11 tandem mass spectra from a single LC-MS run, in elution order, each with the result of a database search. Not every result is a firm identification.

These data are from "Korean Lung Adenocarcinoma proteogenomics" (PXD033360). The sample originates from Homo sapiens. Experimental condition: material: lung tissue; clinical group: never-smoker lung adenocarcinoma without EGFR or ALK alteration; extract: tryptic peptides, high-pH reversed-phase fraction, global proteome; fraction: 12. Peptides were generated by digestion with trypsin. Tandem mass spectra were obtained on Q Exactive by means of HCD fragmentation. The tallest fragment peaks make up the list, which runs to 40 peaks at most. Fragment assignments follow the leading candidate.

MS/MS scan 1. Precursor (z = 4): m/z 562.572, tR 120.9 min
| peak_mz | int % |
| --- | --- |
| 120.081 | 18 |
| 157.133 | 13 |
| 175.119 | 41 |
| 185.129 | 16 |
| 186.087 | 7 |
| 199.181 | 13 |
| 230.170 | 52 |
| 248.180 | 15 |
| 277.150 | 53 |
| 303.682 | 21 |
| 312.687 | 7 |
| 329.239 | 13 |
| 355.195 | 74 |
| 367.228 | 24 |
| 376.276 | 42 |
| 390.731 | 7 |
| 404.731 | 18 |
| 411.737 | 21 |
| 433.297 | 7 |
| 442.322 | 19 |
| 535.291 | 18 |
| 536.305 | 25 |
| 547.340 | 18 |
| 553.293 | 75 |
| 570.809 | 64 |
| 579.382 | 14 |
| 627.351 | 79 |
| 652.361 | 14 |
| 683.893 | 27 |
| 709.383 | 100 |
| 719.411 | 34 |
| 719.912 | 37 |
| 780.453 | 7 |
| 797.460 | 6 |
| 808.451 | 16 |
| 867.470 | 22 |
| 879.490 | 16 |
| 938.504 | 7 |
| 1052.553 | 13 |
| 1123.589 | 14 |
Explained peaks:
y_1 175.119
y_9^2 535.291
y_10^2 570.809
y_11^2 627.351
y_12^2 683.893
y_13^2 719.411
y_15^2 797.460
b_1 367.228
b_3 553.293
b_3^2 277.150
b_4 652.361
b_5 709.383
b_5^2 355.195
b_6 808.451
b_6^2 404.731
b_7 879.490
y_7-NH3 867.470
y_8-NH3 938.504
y_9-NH3 1052.553
y_10-NH3 1123.589
a_6 780.453
internal AL-CO 157.133
internal AL 185.129
internal AN 186.087
whole tag 230.170
y_13^2 isotope 719.912
Peptide: [TMT6plex]-HADVGVALLANAPERVVER isolated at M+2, high
Calculated monoisotopic mass: 2244.2542 Da | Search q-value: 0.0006 | From protein: Endoplasmic reticulum transmembrane helix translocase (ATP13A1, Q9HD20) | Residues the ladder does not order: A2-D3, N11-E18

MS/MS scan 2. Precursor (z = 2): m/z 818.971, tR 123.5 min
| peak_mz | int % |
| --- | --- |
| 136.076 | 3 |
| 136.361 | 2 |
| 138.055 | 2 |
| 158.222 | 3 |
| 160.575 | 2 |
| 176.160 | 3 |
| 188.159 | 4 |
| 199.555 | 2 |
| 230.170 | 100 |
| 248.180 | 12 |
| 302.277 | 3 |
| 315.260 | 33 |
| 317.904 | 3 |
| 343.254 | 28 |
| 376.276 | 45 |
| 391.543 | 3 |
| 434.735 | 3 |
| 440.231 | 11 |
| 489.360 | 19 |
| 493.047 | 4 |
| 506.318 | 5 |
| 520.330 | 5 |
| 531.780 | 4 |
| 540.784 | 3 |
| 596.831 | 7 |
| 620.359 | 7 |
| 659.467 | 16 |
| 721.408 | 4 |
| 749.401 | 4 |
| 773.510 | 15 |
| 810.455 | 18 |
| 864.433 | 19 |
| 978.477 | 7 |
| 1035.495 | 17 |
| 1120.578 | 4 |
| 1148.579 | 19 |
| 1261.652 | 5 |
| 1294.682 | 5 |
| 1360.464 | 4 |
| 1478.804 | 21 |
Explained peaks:
y_1 376.276
y_2 489.360
y_4 659.467
y_5 773.510
y_9 1294.682
b_1 343.254
b_2 506.318
b_3 620.359
b_4 749.401
b_5 864.433
b_6 978.477
b_7 1035.495
b_8 1148.579
b_9 1261.652
a_1 315.260
a_4 721.408
a_8 1120.578
precursor-NH3^2 810.455
immonium Y 136.076
whole tag 230.170
Peptide: [TMT6plex]-IYNEDNGIIK[TMT6plex], high
Calculated monoisotopic mass: 1635.9238 Da | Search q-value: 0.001 | From protein: Large ribosomal subunit protein uL4 (RPL4, P36578) | Residues the ladder does not order: none

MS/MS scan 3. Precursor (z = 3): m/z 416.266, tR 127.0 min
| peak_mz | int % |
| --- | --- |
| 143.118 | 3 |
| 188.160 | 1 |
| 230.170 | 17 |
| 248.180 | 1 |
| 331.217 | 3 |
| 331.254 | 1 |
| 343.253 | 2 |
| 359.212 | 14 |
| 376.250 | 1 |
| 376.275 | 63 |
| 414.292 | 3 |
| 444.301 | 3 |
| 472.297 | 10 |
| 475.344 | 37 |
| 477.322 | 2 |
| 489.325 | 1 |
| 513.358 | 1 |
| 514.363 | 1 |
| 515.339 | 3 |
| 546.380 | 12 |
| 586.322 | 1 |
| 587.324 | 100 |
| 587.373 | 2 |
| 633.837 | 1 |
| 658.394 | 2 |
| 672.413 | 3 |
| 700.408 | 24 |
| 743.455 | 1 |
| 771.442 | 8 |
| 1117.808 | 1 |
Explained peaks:
y_1 376.275
y_2 475.344
y_3 546.380
b_1 359.212
b_2 472.297
b_3 587.324
b_4 700.408
b_5 771.442
a_1 331.217
a_2 444.301
a_4 672.413
a_5 743.455
whole tag 230.170
Peptide: [TMT6plex]-ELDLAVK[TMT6plex] isolated at M+1, high
Calculated monoisotopic mass: 1244.7746 Da | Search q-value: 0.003 | From protein: Tetratricopeptide repeat protein 38 (TTC38, Q5R3I4) | Residues the ladder does not order: none

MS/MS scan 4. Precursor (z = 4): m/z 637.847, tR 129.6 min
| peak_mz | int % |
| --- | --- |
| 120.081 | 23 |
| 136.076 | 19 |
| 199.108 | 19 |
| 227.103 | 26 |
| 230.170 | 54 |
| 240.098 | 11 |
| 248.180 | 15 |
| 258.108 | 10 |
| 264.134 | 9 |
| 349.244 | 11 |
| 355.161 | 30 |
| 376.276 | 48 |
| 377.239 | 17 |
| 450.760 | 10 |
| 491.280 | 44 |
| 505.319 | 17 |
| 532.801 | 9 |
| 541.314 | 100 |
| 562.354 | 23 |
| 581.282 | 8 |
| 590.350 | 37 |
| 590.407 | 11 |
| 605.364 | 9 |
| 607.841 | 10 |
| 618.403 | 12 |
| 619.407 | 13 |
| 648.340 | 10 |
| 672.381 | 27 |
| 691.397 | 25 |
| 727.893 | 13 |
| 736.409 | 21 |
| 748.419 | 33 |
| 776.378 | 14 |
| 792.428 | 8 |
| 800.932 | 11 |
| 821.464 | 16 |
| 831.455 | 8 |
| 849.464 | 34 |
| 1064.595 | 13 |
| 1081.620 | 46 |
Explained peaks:
y_1 376.276
y_7 1081.620
y_7^2 541.314
y_9^2 672.381
y_10^2 736.409
y_11^2 800.932
b_1 377.239
b_2 491.280
b_3 590.350
b_4 691.397
b_5 748.419
b_6 849.464
y_7-NH3 1064.595
y_7-NH3^2 532.801
y_10-NH3^2 727.893
b_6-H2O 831.455
a_1 349.244
a_3 562.354
internal TP 199.108
internal PE 227.103
internal EQ-H2O 240.098
internal EQ 258.108
internal PEQ 355.161
immonium F 120.081
immonium Y 136.076
whole tag 230.170
Peptide: [TMT6plex]-FNVTGTPEQYVPYSTTRK[TMT6plex] isolated at M+2, high
Calculated monoisotopic mass: 2545.3582 Da | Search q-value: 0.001 | From protein: NADH dehydrogenase [ubiquinone] 1 alpha subcomplex subunit 12 (NDUFA12, Q9UI09) | Residues the ladder does not order: Y10-V11, P12-R17

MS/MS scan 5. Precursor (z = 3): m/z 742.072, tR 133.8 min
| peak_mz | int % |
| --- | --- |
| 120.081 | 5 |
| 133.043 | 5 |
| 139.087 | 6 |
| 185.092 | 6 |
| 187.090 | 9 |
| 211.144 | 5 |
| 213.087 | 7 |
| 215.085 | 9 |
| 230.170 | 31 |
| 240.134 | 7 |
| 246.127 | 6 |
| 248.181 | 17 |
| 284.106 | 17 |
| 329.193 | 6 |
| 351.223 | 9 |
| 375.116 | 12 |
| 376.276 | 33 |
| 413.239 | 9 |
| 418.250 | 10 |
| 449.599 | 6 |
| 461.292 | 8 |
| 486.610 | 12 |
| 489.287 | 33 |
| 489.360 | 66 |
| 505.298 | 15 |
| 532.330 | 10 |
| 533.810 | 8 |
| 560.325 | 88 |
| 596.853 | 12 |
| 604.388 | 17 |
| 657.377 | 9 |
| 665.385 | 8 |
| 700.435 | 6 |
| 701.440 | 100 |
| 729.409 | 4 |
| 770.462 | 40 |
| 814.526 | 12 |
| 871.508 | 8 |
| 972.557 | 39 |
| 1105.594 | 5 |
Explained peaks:
y_1 376.276
y_2 489.360
y_3 604.388
y_4 701.440
y_4^2 351.223
y_5 814.526
y_7 1105.594
b_2 418.250
b_3 489.287
b_4 560.325
b_5 657.377
b_6 770.462
b_7 871.508
a_3 461.292
a_4 532.330
internal PD-CO 185.092
internal PL 211.144
internal PD 213.087
internal AAP 240.134
immonium C(cam) 133.043
whole tag 230.170
Peptide: [TMT6plex]-STAAPLTM[Oxidation]TMC[Carbamidomethyl]LPDLK[TMT6plex], medium; [TMT6plex]-STAAPLTMTM[Oxidation]C[Carbamidomethyl]LPDLK[TMT6plex], very low
From protein: GDP-fucose protein O-fucosyltransferase 1 (POFUT1, Q9H488)

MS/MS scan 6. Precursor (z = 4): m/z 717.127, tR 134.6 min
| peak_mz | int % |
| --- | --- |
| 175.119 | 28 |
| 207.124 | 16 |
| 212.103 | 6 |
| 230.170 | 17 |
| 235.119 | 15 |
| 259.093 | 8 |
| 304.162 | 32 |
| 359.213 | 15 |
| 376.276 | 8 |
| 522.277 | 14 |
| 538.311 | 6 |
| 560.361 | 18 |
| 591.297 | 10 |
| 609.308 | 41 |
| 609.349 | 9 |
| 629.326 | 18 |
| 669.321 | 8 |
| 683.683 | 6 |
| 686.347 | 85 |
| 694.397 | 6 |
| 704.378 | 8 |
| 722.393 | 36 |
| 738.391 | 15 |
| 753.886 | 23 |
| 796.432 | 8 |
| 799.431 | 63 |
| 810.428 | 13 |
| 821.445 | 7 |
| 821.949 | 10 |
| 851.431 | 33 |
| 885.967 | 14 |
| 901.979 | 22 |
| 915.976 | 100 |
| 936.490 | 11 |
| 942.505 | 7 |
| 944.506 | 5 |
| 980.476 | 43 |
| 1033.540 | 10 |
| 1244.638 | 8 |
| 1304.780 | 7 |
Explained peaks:
y_1 175.119
y_2 304.162
y_5 629.326
y_6 686.347
y_7 799.431
y_8 936.490
y_9 1033.540
y_11 1244.638
y_15^2 821.445
y_16^2 885.967
y_17^2 942.505
b_1 359.213
b_2 522.277
b_3 609.308
b_4 722.393
b_5 851.431
b_6 980.476
b_11^2 753.886
b_12^2 810.428
b_14^2 915.976
y_6-NH3 669.321
b_3-H2O 591.297
b_4-H2O 704.378
a_4 694.397
internal PH-CO 207.124
internal PN 212.103
internal PH 235.119
internal EE 259.093
whole tag 230.170
y_15^2 isotope 821.949
Peptide: [TMT6plex]-EYSIEEIEAGRIPNPHLGPVEER isolated at M+2, high
Calculated monoisotopic mass: 2862.4715 Da | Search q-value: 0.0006 | From protein: Dysferlin (DYSF, O75923) | Residues the ladder does not order: A9-R11, P13-N14, P19-E21

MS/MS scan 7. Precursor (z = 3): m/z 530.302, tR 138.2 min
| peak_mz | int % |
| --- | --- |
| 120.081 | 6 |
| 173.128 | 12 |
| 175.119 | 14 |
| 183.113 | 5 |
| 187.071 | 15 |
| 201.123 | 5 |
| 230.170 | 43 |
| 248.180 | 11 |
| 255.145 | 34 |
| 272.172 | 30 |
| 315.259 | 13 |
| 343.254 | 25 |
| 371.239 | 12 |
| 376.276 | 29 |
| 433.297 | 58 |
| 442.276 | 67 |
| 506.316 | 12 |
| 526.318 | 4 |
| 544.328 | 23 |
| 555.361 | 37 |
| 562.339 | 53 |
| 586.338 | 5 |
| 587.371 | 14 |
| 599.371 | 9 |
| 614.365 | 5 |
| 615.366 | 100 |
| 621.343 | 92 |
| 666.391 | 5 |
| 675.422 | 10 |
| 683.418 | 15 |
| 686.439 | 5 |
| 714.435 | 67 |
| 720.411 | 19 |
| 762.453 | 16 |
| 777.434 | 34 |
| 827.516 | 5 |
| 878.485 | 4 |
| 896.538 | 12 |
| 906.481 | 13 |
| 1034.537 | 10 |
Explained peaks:
y_1 175.119
y_2 272.172
y_3 371.239
y_4 442.276
y_5 555.361
y_6 683.418
b_1 343.254
b_2 506.316
b_3 621.343
b_4 720.411
b_5 777.434
b_6 906.481
b_7 1034.537
y_2-NH3 255.145
y_6-NH3 666.391
a_1 315.259
a_6 878.485
internal GE 187.071
whole tag 230.170
Peptide: [TMT6plex]-IYDVGEQIAVPR, high
Calculated monoisotopic mass: 1587.8823 Da | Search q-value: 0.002 | From protein: Cytoplasmic dynein 1 intermediate chain 2 (DYNC1I2, Q13409) | Residues the ladder does not order: none

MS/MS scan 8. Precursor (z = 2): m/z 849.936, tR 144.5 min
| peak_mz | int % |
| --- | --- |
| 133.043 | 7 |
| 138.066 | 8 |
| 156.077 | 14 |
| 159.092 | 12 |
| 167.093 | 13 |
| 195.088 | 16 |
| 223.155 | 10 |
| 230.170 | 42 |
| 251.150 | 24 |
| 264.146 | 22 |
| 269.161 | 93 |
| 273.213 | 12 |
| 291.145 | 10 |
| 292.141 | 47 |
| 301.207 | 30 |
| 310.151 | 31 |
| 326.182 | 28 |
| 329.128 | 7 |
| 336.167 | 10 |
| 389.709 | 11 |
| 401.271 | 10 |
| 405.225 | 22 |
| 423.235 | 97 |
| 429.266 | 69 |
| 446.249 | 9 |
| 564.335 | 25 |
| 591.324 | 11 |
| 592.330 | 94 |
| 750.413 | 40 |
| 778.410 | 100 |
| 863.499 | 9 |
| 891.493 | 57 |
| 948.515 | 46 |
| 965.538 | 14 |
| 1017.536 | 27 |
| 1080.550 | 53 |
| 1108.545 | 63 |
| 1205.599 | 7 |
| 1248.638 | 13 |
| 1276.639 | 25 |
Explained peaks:
y_2 269.161
y_3 326.182
y_4 423.235
y_6 591.324
b_1 301.207
b_2 429.266
b_3 592.330
b_4 778.410
b_5 891.493
b_6 948.515
b_7 1108.545
b_8 1205.599
b_9 1276.639
y_2-H2O 251.150
y_4-H2O 405.225
a_1 273.213
a_2 401.271
a_3 564.335
a_4 750.413
a_5 863.499
a_7 1080.550
a_9 1248.638
internal GH-CO 167.093
internal GH 195.088
internal PGH 292.141
internal C[Carbamidomethyl]PA 329.128
immonium C(cam) 133.043
immonium W 159.092
whole tag 230.170
Peptide: [TMT6plex]-AQYWLGC[Carbamidomethyl]PAPGHL, high
Calculated monoisotopic mass: 1697.8551 Da | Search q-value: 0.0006 | From protein: Vitronectin (VTN, P04004) | Residues the ladder does not order: H12-L13

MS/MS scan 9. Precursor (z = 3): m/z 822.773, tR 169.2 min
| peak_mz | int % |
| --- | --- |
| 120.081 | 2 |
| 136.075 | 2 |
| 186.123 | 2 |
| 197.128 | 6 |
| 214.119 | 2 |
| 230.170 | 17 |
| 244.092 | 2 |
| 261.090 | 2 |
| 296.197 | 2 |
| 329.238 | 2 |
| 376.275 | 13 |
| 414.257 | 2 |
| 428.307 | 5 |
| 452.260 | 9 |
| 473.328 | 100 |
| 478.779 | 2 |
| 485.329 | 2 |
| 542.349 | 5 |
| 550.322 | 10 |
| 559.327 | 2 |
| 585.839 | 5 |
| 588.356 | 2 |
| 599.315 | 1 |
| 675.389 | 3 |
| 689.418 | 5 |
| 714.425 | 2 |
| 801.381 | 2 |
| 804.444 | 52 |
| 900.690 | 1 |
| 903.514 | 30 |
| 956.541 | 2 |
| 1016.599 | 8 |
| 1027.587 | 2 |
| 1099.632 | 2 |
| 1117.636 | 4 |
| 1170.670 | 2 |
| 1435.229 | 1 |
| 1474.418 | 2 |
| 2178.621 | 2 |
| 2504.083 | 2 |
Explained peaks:
y_1 376.275
y_2 473.328
y_3 588.356
y_4 675.389
b_1 329.238
b_2 428.307
b_3 485.329
b_4 542.349
b_5 689.418
b_6 804.444
b_7 903.514
b_8 1016.599
b_9 1117.636
b_9-H2O 1099.632
b_10-H2O 1170.670
internal NV-CO 186.123
internal NV 214.119
internal EN 244.092
internal ME 261.090
immonium F 120.081
whole tag 230.170
Peptide: [TMT6plex]-VVGGFDVLTAMENVESDPK[TMT6plex] isolated at M+1, fairly high
Calculated monoisotopic mass: 2464.2925 Da | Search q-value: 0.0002 | From protein: RING-type E3 ubiquitin-protein ligase PPIL2 (PPIL2, Q13356) | Residues the ladder does not order: A10-E15

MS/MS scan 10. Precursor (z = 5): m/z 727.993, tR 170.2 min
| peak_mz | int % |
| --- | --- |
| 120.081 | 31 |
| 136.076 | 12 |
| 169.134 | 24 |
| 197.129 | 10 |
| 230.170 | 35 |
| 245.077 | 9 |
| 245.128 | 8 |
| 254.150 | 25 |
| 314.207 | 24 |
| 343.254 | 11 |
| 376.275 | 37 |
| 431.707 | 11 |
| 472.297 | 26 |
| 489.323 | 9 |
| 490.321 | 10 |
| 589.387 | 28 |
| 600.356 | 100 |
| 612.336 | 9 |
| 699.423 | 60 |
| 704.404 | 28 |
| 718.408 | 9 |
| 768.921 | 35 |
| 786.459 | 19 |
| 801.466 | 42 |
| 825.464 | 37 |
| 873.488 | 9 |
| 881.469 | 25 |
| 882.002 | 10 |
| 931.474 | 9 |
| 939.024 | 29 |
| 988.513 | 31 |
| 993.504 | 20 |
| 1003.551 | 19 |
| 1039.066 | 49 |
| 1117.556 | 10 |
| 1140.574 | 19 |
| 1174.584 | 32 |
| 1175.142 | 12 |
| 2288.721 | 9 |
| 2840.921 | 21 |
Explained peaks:
y_1 376.275
y_2 490.321
y_3 589.387
y_5 801.466
y_8^2 612.336
y_11^2 768.921
y_12^2 825.464
y_13^2 882.002
y_14^2 939.024
y_15^2 1003.551
y_16^2 1039.066
b_1 343.254
b_2 472.297
b_3 600.356
b_4 699.423
b_5 786.459
b_6 873.488
b_7 988.513
b_8 1117.556
b_9 1174.584
internal DE 245.077
whole tag 230.170
Peptide: [TMT6plex]-LEQVSSDEGIGTLAENLLEALREHPDVNK[TMT6plex] isolated at M+1, high
Calculated monoisotopic mass: 3633.9256 Da | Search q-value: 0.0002 | From protein: E3 ubiquitin-protein ligase UBR4 (UBR4, Q5T4S7) | Residues the ladder does not order: I10-L13, E19-L21, R22-H24, P25-D26

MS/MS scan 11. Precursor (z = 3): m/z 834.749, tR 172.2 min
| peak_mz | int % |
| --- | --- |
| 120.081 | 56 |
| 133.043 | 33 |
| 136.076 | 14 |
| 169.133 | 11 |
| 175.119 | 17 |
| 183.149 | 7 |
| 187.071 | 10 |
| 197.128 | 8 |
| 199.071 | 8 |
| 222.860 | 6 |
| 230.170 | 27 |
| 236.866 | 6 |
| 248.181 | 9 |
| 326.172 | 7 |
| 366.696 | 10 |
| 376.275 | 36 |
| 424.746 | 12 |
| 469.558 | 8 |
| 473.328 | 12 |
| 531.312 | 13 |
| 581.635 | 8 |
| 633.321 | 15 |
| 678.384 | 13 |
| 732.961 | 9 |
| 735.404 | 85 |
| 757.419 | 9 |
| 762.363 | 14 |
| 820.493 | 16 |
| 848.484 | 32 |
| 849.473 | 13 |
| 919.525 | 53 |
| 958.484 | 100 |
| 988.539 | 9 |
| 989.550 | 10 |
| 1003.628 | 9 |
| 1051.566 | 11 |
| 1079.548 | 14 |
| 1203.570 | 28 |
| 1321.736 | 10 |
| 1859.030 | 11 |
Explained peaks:
y_1 175.119
y_5 633.321
y_6 762.363
y_8 958.484
y_10 1203.570
b_3 531.312
b_4 678.384
b_5 735.404
b_6 848.484
b_7 919.525
b_8 1079.548
a_6 820.493
a_8 1051.566
internal PV-CO 169.133
internal PV 197.128
internal PVE 326.172
immonium F 120.081
immonium C(cam) 133.043
whole tag 230.170
Peptide: [TMT6plex]-GPFFGLAC[Carbamidomethyl]FANMPVESELER isolated at M+2, high
Calculated monoisotopic mass: 2499.2129 Da | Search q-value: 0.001 | From protein: DENN domain-containing protein 11 (DENND11, A4D1U4) | Residues the ladder does not order: G1-F3, F9-A10, N11-M12, P13-V14, S16-E19